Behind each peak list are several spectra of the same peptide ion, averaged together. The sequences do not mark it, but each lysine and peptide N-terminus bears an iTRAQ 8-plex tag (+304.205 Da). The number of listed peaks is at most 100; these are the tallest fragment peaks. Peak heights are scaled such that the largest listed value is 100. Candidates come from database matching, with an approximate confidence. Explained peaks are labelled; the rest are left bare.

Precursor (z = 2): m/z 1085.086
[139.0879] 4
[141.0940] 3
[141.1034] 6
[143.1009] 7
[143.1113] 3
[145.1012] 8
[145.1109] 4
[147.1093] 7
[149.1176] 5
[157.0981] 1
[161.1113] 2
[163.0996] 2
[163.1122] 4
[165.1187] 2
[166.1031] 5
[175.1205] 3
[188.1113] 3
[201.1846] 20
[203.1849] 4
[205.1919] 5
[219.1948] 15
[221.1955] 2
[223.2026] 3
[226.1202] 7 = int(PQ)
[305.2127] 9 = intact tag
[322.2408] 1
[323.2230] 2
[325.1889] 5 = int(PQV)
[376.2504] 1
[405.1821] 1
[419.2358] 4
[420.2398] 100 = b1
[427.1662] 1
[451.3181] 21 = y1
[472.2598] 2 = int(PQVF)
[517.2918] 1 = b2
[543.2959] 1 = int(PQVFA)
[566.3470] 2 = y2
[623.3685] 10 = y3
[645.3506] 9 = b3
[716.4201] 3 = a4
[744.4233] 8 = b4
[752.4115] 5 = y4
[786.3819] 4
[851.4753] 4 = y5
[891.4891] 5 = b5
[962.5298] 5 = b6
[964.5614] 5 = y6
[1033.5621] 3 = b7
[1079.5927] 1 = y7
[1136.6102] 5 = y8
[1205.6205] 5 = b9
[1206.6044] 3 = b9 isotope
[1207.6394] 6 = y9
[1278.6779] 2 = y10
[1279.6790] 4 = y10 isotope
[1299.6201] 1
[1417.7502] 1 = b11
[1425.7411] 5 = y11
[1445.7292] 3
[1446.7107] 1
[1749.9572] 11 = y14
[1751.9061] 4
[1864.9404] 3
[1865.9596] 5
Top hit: DPQVFAAGDIVEGDK (near certain, 99%)
Mods: only the fixed ones | Formula: C82[13C]14H153N23[15N]2O31 | From protein: NAD-dependent dihydropyrimidine dehydrogenase subunit PreT (preT, P76440) | Position in protein: 372-386

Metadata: Sample source (organism): Escherichia coli. Fragmentation | HCD.